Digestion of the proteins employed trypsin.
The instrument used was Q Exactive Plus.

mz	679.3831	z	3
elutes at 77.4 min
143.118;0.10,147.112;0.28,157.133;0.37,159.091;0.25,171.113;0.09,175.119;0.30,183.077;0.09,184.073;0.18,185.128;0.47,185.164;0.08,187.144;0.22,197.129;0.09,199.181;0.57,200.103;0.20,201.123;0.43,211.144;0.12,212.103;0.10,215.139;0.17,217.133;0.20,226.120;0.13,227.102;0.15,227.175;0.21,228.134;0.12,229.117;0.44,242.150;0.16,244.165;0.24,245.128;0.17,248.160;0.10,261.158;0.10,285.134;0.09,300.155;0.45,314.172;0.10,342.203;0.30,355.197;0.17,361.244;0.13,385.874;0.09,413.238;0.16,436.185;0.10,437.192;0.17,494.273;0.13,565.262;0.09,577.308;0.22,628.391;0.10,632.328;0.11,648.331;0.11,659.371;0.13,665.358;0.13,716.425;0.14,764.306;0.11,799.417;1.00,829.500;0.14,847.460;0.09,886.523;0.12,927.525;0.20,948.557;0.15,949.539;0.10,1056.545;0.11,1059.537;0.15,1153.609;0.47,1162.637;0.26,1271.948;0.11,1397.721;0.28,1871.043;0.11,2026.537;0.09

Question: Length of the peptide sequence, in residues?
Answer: 18 residues.

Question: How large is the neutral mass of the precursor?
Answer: With 1.00728 as the proton mass, (m/z − 1.00728) × 3 = 2035.127 Da.

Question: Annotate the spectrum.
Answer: 147.112: y1, 248.160: y2, 361.244: y3, 799.417: y7, 1056.545: y9, 1153.609: y10, 577.308: y10++, 1397.721: y12, 227.175: b2, 342.203: b3, 659.371: b12-NH3++, 199.181: a2, 300.155: DLA internal, 355.197: PEK internal, 413.238: LDLA internal

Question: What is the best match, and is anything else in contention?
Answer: ILDLALPFPEKPPEDITK
Estimated probability: 99%

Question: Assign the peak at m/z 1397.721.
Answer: The annotation at m/z 1397.721 is y12, which stands for the last 12 residues (PFPEKPPEDITK), charge 1+.